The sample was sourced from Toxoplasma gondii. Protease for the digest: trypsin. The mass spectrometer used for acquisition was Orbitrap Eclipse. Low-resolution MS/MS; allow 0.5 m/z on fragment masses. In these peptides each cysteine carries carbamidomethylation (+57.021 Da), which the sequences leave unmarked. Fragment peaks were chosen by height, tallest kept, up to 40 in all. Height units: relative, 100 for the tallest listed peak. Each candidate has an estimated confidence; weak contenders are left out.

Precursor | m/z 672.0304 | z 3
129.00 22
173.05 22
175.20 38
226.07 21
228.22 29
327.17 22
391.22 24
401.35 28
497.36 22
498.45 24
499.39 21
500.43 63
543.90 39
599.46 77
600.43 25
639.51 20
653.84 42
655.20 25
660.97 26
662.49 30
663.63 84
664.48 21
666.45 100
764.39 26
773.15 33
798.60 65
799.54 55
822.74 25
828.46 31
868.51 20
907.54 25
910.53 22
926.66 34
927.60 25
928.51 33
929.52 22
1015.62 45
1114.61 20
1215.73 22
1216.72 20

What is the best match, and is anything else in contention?
1) AEKQTLQECQQAVVLLR (99%)

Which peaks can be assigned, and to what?
175.20 → y1
401.35 → y3
500.43 → y4
543.90 → y9++
599.46 → y5
600.43 → y5 isotope
666.45 → parent-H2O+++
798.60 → y7
907.54 → y15++
910.53 → b8-H2O
926.66 → y8
927.60 → y8 isotope
928.51 → b8
929.52 → b8 isotope
1215.73 → y10

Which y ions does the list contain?
y1, y3, y4, y5, y7, y8, y9, y10 and y15.

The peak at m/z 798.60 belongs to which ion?
m/z: 798.60 | Ion: y7 | Description: the last 7 residues (QAVVLLR), charge 1+

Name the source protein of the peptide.
Myosin H (TGME49_243250, A0A125YQD4), residues 1068 to 1084.

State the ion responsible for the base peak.
m/z 666.45 = parent-H2O+++; the whole peptide after loss of water.